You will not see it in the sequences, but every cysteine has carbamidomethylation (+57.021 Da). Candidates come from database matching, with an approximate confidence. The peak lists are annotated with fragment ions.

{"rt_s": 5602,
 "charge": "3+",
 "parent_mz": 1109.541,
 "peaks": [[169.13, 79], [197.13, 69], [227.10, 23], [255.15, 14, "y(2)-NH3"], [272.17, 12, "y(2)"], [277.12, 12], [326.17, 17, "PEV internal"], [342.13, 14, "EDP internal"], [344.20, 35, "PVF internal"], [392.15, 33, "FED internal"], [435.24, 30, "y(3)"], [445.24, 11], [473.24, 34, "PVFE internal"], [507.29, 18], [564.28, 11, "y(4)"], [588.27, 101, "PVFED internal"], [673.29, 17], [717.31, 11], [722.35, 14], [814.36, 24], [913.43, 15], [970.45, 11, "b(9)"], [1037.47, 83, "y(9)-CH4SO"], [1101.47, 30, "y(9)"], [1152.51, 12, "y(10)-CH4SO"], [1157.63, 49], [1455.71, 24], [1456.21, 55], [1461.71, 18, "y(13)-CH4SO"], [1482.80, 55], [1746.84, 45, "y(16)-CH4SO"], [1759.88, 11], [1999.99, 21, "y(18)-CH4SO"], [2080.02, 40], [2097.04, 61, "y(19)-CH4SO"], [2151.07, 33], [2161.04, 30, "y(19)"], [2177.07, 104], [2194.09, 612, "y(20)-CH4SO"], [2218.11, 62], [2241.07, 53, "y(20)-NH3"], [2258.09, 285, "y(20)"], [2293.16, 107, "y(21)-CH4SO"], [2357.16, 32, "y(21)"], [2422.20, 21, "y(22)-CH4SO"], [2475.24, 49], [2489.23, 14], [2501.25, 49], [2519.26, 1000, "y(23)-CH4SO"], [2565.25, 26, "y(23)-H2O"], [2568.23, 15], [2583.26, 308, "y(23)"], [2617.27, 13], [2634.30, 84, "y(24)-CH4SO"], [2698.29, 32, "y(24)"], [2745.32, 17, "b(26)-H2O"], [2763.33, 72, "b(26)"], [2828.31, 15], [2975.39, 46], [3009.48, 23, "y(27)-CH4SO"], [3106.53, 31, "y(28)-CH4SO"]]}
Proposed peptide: GVPVFEDPEVPPPRPTSPVLDM[+15.9949]ASMTEYPR
Est. probability: 0.60
Next best: GVPVFEDPEVPPPRPTSPVLDMASM[+15.9949]TEYPR (0.30)
The peaks do not settle the modification site.
Observed mass: 3325.601 Da

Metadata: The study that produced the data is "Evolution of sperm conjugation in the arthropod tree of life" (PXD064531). Cleavage enzyme: trypsin. Instrument used: Orbitrap Fusion Lumos.